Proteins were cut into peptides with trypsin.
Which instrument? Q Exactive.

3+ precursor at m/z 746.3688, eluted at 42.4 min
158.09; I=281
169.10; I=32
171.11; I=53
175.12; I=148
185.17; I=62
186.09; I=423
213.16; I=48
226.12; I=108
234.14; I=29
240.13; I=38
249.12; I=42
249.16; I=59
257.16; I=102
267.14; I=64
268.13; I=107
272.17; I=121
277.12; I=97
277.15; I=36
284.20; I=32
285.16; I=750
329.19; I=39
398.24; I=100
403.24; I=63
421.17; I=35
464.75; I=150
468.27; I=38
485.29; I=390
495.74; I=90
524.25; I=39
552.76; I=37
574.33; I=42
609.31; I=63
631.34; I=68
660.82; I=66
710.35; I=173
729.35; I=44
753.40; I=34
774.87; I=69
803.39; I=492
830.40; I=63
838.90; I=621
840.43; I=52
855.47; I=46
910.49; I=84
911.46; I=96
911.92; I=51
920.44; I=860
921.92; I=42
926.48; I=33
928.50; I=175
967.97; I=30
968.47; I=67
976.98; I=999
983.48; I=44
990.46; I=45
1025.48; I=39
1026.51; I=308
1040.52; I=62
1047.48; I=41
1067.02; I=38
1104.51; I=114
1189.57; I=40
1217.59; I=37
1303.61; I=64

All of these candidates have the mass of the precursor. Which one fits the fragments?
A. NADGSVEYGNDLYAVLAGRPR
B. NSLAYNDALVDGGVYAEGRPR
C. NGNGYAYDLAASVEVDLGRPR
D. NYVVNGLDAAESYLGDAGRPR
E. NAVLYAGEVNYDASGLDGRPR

Choice E (NAVLYAGEVNYDASGLDGRPR).

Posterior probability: 99%
Peak assignments: 175.12 -> y1, 272.17 -> y2, 485.29 -> y4, 928.50 -> y9, 464.75 -> y9(2+), 660.82 -> y12(2+), 710.35 -> y13(2+), 774.87 -> y14(2+), 803.39 -> y15(2+), 838.90 -> y16(2+), 920.44 -> y17(2+), 976.98 -> y18(2+), 1026.51 -> y19(2+), 186.09 -> b2, 285.16 -> b3, 398.24 -> b4, 468.27 -> y4-NH3, 753.40 -> y7-NH3, 840.43 -> y8-NH3, 910.49 -> y9-H2O, 1189.57 -> y11-NH3, 1303.61 -> y12-NH3, 911.92 -> y17-NH3(2+), 967.97 -> y18-H2O(2+), 968.47 -> y18-NH3(2+), 267.14 -> b3-H2O, 268.13 -> b3-NH3, 158.09 -> a2, 257.16 -> a3, 171.11 -> AV internal, 185.17 -> VL-CO internal, 213.16 -> VL internal, 249.16 -> LY-CO internal, 277.15 -> LY internal, 284.20 -> AVL internal, 421.17 -> YAGE internal
Likely interfering peptide: FEIGGPM[+15.9949]GDAGLTGR (2+, m/z 747.36): 277.12 -> b2, 574.33 -> y6, 990.46 -> y10, 1047.48 -> y11, 1104.51 -> y12, 1217.59 -> y13